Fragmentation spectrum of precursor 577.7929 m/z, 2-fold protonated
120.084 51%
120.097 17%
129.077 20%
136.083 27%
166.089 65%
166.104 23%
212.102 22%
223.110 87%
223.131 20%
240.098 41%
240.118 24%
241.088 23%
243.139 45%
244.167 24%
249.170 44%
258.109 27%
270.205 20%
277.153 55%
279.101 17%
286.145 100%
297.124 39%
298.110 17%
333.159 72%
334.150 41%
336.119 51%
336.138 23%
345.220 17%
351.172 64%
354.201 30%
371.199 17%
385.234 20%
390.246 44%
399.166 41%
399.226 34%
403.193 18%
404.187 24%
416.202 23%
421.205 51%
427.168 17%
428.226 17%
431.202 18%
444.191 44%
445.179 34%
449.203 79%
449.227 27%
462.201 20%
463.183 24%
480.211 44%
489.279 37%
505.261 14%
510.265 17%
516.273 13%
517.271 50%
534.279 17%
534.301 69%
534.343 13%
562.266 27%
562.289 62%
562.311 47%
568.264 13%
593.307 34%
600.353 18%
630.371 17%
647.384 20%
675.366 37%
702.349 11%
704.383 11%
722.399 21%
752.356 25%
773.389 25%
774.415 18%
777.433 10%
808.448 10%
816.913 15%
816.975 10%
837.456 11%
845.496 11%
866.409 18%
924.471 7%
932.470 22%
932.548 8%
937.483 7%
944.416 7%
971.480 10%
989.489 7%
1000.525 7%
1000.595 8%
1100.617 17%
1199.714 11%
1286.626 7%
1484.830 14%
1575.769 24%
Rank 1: LGDYLIEQGF
Est. probability: 0.99
PTMs: none
Molecular formula: C54H79N11O17
Precursor mass error: +4.9 ppm
Matched intensity: 41%
Observed mass: 1153.571 Da
Order not shown by the fragments: L1-D3
Peak assignments:
* 166.089 = y1
* 223.110 = y2
* 286.145 = b3
* 333.159 = y3-H2O
* 334.150 = y3-NH3
* 336.119 = int. GDY
* 351.172 = y3
* 371.199 = int. IEQ
* 390.246 = int. YLI
* 421.205 = a4
* 431.202 = b4-H2O
* 449.203 = b4
* 462.201 = y4-H2O
* 463.183 = y4-NH3
* 480.211 = y4
* 505.261 = int. DYLI
* 534.301 = a5
* 562.289 = b5
* 593.307 = y5
* 647.384 = a6
* 675.366 = b6
* 932.470 = b8
* 971.480 = b9-H2O
* 989.489 = b9

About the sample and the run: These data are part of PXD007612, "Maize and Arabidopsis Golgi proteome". The study's record names Arabidopsis thaliana and Zea mays. The study compares the proteomes of ER and Golgi membranes isolated by flotation centrifugation from etiolated maize coleoptiles and young Arabidopsis leaves, focusing on cell wall synthesis enzymes. Maize Golgi membranes were further separated by free-flow electrophoresis into fractions to examine how the proteins are distributed across them. Sucrose-gradient flotation centrifugation of membranes, optional free-flow electrophoresis fractionation, acetone precipitation, overnight trypsin digestion; nanoLC on C18 ChromXP trap and analytical columns (120 min) coupled to a TripleTOF 5600 plus. Enzyme: trypsin. The data come from TripleTOF 5600.